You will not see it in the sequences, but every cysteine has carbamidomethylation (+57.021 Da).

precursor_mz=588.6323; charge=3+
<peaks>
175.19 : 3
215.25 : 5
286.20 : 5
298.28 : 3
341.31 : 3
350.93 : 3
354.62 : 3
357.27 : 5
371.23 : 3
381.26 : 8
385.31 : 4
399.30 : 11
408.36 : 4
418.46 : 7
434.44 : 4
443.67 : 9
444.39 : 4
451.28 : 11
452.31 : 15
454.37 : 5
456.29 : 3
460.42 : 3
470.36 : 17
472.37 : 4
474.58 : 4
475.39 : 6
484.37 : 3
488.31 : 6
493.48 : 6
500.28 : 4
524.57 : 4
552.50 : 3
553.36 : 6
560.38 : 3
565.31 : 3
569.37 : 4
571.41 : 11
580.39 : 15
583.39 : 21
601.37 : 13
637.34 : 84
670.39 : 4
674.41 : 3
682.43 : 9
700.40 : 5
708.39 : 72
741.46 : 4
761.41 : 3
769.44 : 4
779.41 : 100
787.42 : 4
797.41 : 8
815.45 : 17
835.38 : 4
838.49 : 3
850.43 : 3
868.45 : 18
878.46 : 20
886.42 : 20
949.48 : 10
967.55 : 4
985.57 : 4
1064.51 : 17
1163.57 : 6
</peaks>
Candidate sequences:
#1 ESVTAIVDAVAAGEFER	high, 99%
Mods: none | Elemental formula: C76H122N20O28 | Calculated mass: 1762.8737 Da | Precursor mass error: +0.8 ppm | Intensity explained: 78% | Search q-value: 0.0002
Fragment ions: {"175.19": "y1+", "451.28": "y3+", "580.39": "y4+", "637.34": "y5+", "708.39": "y6+", "779.41": "y7+", "878.46": "y8+", "949.48": "y9+", "475.39": "y9++", "1064.51": "y10+", "1163.57": "y11+", "674.41": "y13++", "488.31": "b5+", "601.37": "b6+", "700.40": "b7+", "815.45": "b8+", "408.36": "b8++", "886.42": "b9+", "443.67": "b9++", "985.57": "b10+", "493.48": "b10++", "286.20": "y2-H2O+", "761.41": "y7-H2O+", "298.28": "b3-H2O+", "470.36": "b5-H2O+", "583.39": "b6-H2O+", "682.43": "b7-H2O+", "797.41": "b8-H2O+", "868.45": "b9-H2O+", "967.55": "b10-H2O+", "399.30": "b8-H2O++ or b4-H2O+"}

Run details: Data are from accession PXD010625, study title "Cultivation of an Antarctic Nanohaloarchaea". enzyme=trypsin. Instrument of acquisition: Orbitrap Fusion Lumos. MS2 resolution: low (0.5 m/z tolerance).